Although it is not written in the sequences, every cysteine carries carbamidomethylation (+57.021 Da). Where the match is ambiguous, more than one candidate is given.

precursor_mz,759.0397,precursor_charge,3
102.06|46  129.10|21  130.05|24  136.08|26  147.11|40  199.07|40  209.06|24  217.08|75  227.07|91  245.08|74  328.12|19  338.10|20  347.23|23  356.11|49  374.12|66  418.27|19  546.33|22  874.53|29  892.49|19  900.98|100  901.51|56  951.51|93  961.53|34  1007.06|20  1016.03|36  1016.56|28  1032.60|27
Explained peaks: 147.11 (y1 +K), 347.23 (y3 +SL), 418.27 (y4 +A), 546.33 (y5 +Q), 961.53 (y9), 900.98 (y17^2), 951.51 (y18^2 +T), 1016.03 (y19^2 +E), 245.08 (b2 +(ac)-DS), 374.12 (b3 +E), 129.10 (y1-H2O), 227.07 (b2-H2O), 356.11 (b3-H2O), 130.05 (a1), 217.08 (a2), 102.06 (imm E)
Best hit: (ac)-DSETGENIRQAASSLQQASLK
Chance of being right: 90%
Modified residues: acetylation on the N-terminus
Monoisotopic mass: 2274.1088 Da
Error: -5.1 ppm
Backbone bonds with an ion: 8 of 20
Organism: Homo sapiens
Measured neutral mass: 2274.097 Da

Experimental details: This sample is of Homo sapiens origin. Digested with trypsin. The experiment used HCD for fragmentation.